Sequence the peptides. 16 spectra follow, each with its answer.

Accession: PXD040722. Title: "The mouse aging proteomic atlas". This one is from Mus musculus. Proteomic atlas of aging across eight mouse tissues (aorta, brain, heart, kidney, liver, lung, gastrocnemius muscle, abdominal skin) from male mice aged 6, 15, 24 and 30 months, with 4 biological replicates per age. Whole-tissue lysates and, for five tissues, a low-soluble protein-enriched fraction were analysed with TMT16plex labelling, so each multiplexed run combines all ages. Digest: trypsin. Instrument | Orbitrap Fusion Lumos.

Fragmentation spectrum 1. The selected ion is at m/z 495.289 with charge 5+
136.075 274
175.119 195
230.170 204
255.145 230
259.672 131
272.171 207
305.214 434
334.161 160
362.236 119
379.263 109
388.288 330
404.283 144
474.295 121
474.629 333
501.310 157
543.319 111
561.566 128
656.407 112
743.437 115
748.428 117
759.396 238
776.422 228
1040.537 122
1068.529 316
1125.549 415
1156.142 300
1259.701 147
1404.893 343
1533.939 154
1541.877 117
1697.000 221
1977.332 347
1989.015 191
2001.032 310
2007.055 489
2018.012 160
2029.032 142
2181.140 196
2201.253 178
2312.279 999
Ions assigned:
y1: 175.119
y2: 272.171
y7: 1404.893
y8: 1533.939
y9: 1697.000
b1: 362.236
b2 2+: 259.672
b4: 776.422
b6: 1068.529
b7: 1125.549
b11: 2201.253
y2-NH3: 255.145
b2-NH3: 501.310
b4-NH3: 759.396
a4: 748.428
a6: 1040.537
immonium Y: 136.075
whole tag: 305.214
Peptide call: [TMTpro]-GREEYEGPNK[TMTpro]K[TMTpro]PR, 99%
Molecular formula: C90[13C]21H181N25[15N]6O31 | Theoretical neutral mass: 2471.4066 Da | Cleavages seen: 8 of 12 | Protein's organism: Mus musculus

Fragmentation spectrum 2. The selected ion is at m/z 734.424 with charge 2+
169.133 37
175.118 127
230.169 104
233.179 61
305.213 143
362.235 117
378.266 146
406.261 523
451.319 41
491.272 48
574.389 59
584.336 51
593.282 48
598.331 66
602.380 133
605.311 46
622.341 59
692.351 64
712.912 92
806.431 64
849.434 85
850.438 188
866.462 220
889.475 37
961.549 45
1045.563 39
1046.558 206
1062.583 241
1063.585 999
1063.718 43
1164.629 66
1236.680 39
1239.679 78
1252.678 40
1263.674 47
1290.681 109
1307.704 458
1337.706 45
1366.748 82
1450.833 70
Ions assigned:
y1: 175.118
y6: 622.341
y8: 866.462
y10: 1062.583
b1: 406.261
b3: 602.380
y4-NH3: 491.272
y6-NH3: 605.311
y8-NH3: 849.434
y10-NH3: 1045.563
a1: 378.266
a3: 574.389
PFGGPH internal: 593.282
whole tag: 305.213
Peptide call: [TMTpro]-TPVPFGGPHVR, 90%
Molecular formula: C62[13C]7H107N17[15N]2O16 | Theoretical neutral mass: 1466.8319 Da | Cleavages seen: 4 of 10 | Protein's organism: Mus musculus

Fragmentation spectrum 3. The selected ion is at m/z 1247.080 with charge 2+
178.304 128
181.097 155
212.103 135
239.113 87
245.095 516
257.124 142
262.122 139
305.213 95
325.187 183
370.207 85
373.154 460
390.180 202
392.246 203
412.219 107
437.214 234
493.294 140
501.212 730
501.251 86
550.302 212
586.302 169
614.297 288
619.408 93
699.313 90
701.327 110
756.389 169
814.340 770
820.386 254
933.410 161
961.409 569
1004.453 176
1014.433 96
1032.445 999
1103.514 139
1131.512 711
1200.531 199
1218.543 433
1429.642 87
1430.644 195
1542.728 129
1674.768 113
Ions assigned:
y7: 820.386
b1: 392.246
b2: 493.294
b4: 699.313
b5: 814.340
b6: 961.409
b7: 1032.445
b8: 1131.512
b9: 1218.543
b11: 1429.642
b12: 1542.728
y7-CH4SO: 756.389
y8-H2O: 933.410
b7-H2O: 1014.433
b9-H2O: 1200.531
a7: 1004.453
a8: 1103.514
PN internal: 212.103
PM[+15.9949] internal: 245.095
QQ internal: 257.124
PNL internal: 325.187
QQI internal: 370.207
PM[+15.9949]Q internal: 373.154
SPNL internal: 412.219
PM[+15.9949]QQ internal: 501.212
PM[+15.9949]QQI internal: 614.297
PM[+15.9949]QQIS internal: 701.327
whole tag: 305.213
Peptide call: [+304.2071]-STGC[+45.9877]DFAVSPNLMPM[+15.9949]QQIST, 85%
Protein's organism: Mus musculus

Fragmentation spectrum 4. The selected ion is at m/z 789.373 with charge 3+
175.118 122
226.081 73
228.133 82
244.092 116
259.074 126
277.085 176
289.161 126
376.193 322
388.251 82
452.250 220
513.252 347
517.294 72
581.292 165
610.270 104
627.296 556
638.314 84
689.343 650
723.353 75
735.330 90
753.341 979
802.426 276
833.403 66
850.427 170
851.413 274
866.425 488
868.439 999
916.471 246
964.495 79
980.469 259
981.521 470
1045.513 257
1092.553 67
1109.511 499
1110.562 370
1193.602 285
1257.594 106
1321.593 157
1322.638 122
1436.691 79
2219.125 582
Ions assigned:
y1: 175.118
y2: 289.161
y3: 376.193
y4: 513.252
y5: 627.296
y7: 868.439
y8: 981.521
y9: 1110.562
y10: 1257.594
b1: 452.250
b2: 581.292
b3: 638.314
b4: 753.341
b5: 866.425
b6: 980.469
b7: 1109.511
y5-NH3: 610.270
y6-NH3: 723.353
y7-H2O: 850.427
y7-NH3: 851.413
y8-NH3: 964.495
y9-H2O: 1092.553
y10-CH4SO: 1193.602
y11-CH4SO: 1322.638
y12-CH4SO: 1436.691
b2-CH4SO: 517.294
b4-CH4SO: 689.343
b4-H2O: 735.330
b5-CH4SO: 802.426
b6-CH4SO: 916.471
b7-CH4SO: 1045.513
b9-CH4SO: 1321.593
NE-H2O internal: 226.081
LN internal: 228.133
NE internal: 244.092
EM[Oxidation]-H2O internal: 259.074
EM[Oxidation] internal: 277.085
Peptide call: [TMTpro]-M[Oxidation]EGDLNEM[Oxidation]EIQLNHSNR, 99%
Molecular formula: C89[13C]7H157N27[15N]2O36S2 | Theoretical neutral mass: 2365.0963 Da | Cleavages seen: 15 of 16

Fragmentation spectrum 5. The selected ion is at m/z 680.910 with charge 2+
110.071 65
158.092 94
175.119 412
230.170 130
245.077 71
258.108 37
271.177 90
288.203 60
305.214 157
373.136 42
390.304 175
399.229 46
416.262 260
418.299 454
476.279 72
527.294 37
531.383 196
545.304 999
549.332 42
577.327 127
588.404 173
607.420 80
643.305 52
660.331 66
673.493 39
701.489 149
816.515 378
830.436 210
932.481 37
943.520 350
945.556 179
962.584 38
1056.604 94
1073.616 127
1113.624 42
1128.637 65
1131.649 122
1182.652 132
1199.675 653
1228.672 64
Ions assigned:
y1: 175.119
y2: 288.203
y3: 416.262
y4: 545.304
y5: 660.331
y7: 830.436
y8: 943.520
b1: 418.299
b2: 531.383
b3: 588.404
b4: 701.489
b5: 816.515
b6: 945.556
b7: 1073.616
y1-NH3: 158.092
y2-NH3: 271.177
y4-H2O: 527.294
y5-NH3: 643.305
a1: 390.304
a4: 673.493
DE internal: 245.077
EQ internal: 258.108
DEQ internal: 373.136
whole tag: 305.214
Peptide call: [TMTpro]-LLGLDEQLR, 99%
Molecular formula: C54[13C]7H106N14[15N]2O18 | Theoretical neutral mass: 1359.8047 Da | Cleavages seen: 8 of 8 | Protein's organism: Mus musculus

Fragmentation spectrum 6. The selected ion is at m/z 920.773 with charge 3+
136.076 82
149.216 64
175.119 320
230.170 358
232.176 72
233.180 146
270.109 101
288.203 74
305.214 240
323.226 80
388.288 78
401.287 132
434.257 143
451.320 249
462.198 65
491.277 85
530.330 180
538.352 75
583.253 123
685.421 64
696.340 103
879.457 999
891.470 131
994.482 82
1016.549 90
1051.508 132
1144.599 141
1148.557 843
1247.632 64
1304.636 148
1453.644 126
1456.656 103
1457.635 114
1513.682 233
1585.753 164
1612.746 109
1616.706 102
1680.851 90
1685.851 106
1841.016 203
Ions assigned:
y1: 175.119
y2: 288.203
y3: 401.287
y4: 530.330
y7: 879.457
y8: 994.482
y9: 1051.508
y10: 1148.557
y11: 1247.632
y12: 1304.636
y13: 1453.644
y14: 1616.706
b1: 434.257
b2: 583.253
b4: 1144.599
b6: 1456.656
b7: 1513.682
b8: 1612.746
PGD internal: 270.109
immonium Y: 136.076
whole tag: 305.214
Peptide call: [+304.2071]-EC[+45.9877]K[+304.2071]EYC[+45.9877]GVPGDGYEELIR, 90%
Protein's organism: Mus musculus

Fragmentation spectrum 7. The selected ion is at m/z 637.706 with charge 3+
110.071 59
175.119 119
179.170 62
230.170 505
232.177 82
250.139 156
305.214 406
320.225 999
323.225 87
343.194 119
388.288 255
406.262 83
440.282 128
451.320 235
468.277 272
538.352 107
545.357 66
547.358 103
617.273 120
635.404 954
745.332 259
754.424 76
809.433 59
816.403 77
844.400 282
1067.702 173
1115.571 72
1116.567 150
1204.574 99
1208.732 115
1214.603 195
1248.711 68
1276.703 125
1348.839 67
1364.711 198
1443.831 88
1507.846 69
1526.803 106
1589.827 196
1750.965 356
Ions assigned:
y1: 451.320
y2: 538.352
y3: 635.404
y4: 1067.702
y7: 1443.831
b1: 468.277
b2: 617.273
b3: 745.332
b4: 844.400
b5: 1276.703
a1: 440.282
a4: 816.403
a5: 1248.711
C[+45.9877]QVK[+304.2071] internal: 809.433
whole tag: 305.214
Peptide call: [+304.2071]-YC[+45.9877]QVK[+304.2071]PSK[+304.2071], 90%
Protein's organism: Mus musculus

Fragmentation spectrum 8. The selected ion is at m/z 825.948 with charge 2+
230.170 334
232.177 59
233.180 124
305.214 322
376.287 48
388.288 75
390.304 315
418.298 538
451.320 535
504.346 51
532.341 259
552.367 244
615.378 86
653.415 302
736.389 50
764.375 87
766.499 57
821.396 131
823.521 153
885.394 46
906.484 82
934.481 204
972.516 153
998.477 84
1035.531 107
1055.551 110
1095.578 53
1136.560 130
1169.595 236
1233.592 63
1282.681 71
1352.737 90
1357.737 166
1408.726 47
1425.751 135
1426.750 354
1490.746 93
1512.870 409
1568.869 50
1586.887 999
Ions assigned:
y1: 451.320
y2: 552.367
y3: 653.415
y4: 766.499
y5: 823.521
y6: 972.516
y8: 1233.592
b1: 418.298
b2: 532.341
b5: 885.394
b6: 998.477
y7-CH4SO: 1055.551
y8-CH4SO: 1169.595
b3-CH4SO: 615.378
b4-CH4SO: 764.375
b5-CH4SO: 821.396
b6-CH4SO: 934.481
b7-CH4SO: 1035.531
a1: 390.304
a2: 504.346
whole tag: 305.214
Peptide call: [+304.2071]-INM[+15.9949]C[+45.9877]GLTTK[+304.2071], 90%
Protein's organism: Mus musculus

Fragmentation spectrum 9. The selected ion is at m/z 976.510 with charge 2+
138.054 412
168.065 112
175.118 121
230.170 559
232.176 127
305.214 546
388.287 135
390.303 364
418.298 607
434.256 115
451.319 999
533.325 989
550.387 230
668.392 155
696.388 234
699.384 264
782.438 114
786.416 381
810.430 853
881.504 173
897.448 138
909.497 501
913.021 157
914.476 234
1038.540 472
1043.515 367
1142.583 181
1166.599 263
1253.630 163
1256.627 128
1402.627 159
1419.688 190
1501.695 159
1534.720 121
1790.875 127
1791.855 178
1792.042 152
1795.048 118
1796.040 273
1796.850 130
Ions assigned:
y1: 451.319
y2: 550.387
y3: 699.384
y4: 786.416
y5: 914.476
y6: 1043.515
y7: 1142.583
y8: 1256.627
y9: 1419.688
y10: 1534.720
b1: 418.298
b2: 533.325
b3: 696.388
b4: 810.430
b5: 909.497
b6: 1038.540
b7: 1166.599
b8: 1253.630
b9: 1402.627
b10: 1501.695
y5-NH3: 897.448
a1: 390.303
a3: 668.392
a4: 782.438
a5: 881.504
whole tag: 305.214
Peptide call: [+304.2071]-IDYNVEQSC[+45.9877]VK[+304.2071], 90%
Protein's organism: Mus musculus

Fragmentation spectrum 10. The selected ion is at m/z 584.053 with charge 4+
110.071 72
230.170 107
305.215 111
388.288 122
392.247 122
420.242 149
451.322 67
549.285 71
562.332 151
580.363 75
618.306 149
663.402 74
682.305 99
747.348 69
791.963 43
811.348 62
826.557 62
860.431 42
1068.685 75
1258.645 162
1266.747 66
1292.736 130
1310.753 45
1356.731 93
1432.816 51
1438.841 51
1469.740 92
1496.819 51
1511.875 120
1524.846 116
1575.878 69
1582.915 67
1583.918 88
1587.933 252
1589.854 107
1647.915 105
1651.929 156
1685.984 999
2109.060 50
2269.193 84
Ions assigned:
y1: 451.322
y2: 580.363
b2: 549.285
b5: 1258.645
b7: 1469.740
y3-CH4SO: 663.402
immonium H: 110.071
whole tag: 305.215
Peptide call: [+304.2071]-EDC[+45.9877]QK[+304.2071]PNHM[+15.9949]EK[+304.2071], 90%
Protein's organism: Mus musculus

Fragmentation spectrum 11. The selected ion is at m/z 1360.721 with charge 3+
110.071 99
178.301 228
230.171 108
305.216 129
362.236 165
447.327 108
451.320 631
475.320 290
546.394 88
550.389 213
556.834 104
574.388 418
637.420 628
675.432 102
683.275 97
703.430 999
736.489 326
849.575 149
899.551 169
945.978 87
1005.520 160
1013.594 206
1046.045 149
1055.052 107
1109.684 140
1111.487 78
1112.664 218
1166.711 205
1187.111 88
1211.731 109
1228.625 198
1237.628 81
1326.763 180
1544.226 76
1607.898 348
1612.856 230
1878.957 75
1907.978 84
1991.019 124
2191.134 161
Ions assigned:
y1: 451.320
y2: 550.389
y3: 637.420
y4: 736.489
y5: 849.575
y7: 1109.684
y8: 1166.711
y12: 1607.898
b1: 362.236
b2: 475.320
b3: 574.388
b4: 703.430
b6: 899.551
b7: 1013.594
b8: 1112.664
b9: 1211.731
b10: 1326.763
b13: 1612.856
b16: 1907.978
b16-NH3 2+: 945.978
b17-H2O: 1991.019
b18-NH3 2+: 1046.045
b19-H2O: 2191.134
b21-NH3 2+: 1228.625
a2: 447.327
a3: 546.394
a4: 675.432
immonium H: 110.071
whole tag: 305.216
Peptide call: [TMTpro]-GLVEPVNVVDNGDGTHTVTYTPSQEGPYIVSVK[TMTpro], 99%
Molecular formula: C169[13C]14H289N41[15N]4O59 | Theoretical neutral mass: 4079.1348 Da | Cleavages seen: 19 of 32 | Protein's organism: Mus musculus

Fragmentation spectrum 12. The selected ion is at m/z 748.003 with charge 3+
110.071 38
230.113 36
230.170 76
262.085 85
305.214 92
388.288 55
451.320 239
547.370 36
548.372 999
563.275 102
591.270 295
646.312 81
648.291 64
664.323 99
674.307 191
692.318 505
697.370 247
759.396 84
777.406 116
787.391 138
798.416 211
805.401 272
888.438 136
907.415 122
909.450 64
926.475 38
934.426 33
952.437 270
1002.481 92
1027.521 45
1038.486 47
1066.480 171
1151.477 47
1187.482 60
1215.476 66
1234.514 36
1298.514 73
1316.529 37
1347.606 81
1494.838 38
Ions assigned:
y1: 451.320
y2: 548.372
y3: 697.370
y4: 798.416
y5: 926.475
y6: 1027.521
b2: 591.270
b3: 692.318
b4: 805.401
b5: 952.437
b6: 1066.480
b7: 1215.476
b8: 1316.529
y5-NH3: 909.450
b3-H2O: 674.307
b4-H2O: 787.391
b5-CH4SO: 888.438
b5-H2O: 934.426
b6-CH4SO: 1002.481
b7-CH4SO: 1151.477
b8-H2O: 1298.514
a2: 563.275
a3: 664.323
a4: 777.406
a6: 1038.486
a7: 1187.482
TQ internal: 230.113
M[+15.9949]N internal: 262.085
immonium H: 110.071
whole tag: 305.214
Peptide call: [+304.2071]-C[+45.9877]HTIM[+15.9949]NC[+45.9877]TQTC[+45.9877]PK[+304.2071], 90%
Protein's organism: Mus musculus

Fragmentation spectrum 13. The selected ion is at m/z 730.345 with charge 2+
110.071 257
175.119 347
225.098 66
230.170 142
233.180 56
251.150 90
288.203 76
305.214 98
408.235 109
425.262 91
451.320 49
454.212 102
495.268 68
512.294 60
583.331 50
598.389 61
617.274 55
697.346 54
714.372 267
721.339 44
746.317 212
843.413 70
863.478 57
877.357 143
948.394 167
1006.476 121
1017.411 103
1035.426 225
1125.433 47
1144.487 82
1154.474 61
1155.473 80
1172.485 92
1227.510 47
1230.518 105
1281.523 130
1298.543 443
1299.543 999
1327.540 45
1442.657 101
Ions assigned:
y1: 175.119
y2: 288.203
y3: 425.262
y4: 512.294
y5: 583.331
y6: 714.372
y7: 843.413
y8: 1006.476
b1: 454.212
b2: 617.274
b3: 746.317
b4: 877.357
b5: 948.394
b6: 1035.426
b7: 1172.485
y3-NH3: 408.235
y4-NH3: 495.268
y6-NH3: 697.346
b6-H2O: 1017.411
b7-H2O: 1154.474
a7: 1144.487
p-H2O 2+: 721.339
SH internal: 225.098
HL internal: 251.150
immonium H: 110.071
whole tag: 305.214
b7-H2O isotope: 1155.473
Peptide call: [+304.2071]-C[+45.9877]YEMASHLR, 90%
Protein's organism: Mus musculus

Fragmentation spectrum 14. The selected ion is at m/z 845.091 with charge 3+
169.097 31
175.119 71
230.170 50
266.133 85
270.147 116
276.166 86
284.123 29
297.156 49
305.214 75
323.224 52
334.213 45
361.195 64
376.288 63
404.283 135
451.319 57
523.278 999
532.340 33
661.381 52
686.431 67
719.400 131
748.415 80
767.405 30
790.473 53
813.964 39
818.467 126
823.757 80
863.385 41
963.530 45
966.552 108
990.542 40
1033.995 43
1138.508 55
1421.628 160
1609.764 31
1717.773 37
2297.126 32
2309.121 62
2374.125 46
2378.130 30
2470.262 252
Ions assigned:
y1: 175.119
y5: 966.552
b1: 404.283
b2: 532.340
b3: 661.381
b4: 748.415
b6: 990.542
a1: 376.288
p-CH4SO 3+: 823.757
whole tag: 305.214
Peptide call: [TMTpro]-VQESLEGEEM[Oxidation]DEETK[TMTpro]R, 90%
Molecular formula: C92[13C]14H175N23[15N]4O41S | Theoretical neutral mass: 2532.2511 Da | Cleavages seen: 7 of 15

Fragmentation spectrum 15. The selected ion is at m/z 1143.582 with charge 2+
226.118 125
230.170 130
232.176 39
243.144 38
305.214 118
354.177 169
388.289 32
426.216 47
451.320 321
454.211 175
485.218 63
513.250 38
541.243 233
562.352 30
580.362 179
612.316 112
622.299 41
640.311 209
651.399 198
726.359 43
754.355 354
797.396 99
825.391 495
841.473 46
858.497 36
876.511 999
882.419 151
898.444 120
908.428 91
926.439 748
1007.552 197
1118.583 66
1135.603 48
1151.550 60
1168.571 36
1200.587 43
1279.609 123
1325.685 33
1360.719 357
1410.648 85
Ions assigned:
y1: 451.320
y2: 580.362
y3: 651.399
y5: 876.511
y6: 1007.552
y7: 1135.603
y9: 1360.719
b1: 454.211
b2: 541.243
b3: 640.311
b4: 754.355
b5: 825.391
b6: 926.439
b8: 1151.550
b9: 1279.609
b10: 1410.648
y2-H2O: 562.352
y5-H2O: 858.497
y7-NH3: 1118.583
b3-H2O: 622.299
b6-H2O: 908.428
a1: 426.216
a2: 513.250
a3: 612.316
a4: 726.359
a5: 797.396
a6: 898.444
PQ internal: 226.118
PQQ internal: 354.177
PQQM internal: 485.218
whole tag: 305.214
Peptide call: [+304.2071]-C[+45.9877]SVNATPQQMPQAEK[+304.2071], 90%
Protein's organism: Mus musculus

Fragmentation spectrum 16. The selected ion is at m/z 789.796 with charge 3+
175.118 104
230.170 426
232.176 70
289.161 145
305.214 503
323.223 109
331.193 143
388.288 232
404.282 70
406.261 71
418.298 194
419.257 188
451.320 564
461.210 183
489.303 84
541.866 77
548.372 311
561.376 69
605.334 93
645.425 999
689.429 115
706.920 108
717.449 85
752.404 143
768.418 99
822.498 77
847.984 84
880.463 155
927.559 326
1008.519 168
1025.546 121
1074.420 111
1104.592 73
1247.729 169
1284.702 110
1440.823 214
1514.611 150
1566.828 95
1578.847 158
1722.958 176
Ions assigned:
y1: 451.320
y2: 548.372
y3: 645.425
y6: 927.559
b1: 419.257
b2: 605.334
b3: 752.404
b4: 880.463
b5: 1008.519
b6: 1440.823
b9: 1722.958
QQK[TMTpro] internal: 689.429
whole tag: 305.214
Peptide call: [TMTpro]-NWFQQK[TMTpro]PGQPPK[TMTpro], 99%
Molecular formula: C92[13C]21H174N22[15N]6O26 | Theoretical neutral mass: 2366.3681 Da | Cleavages seen: 9 of 11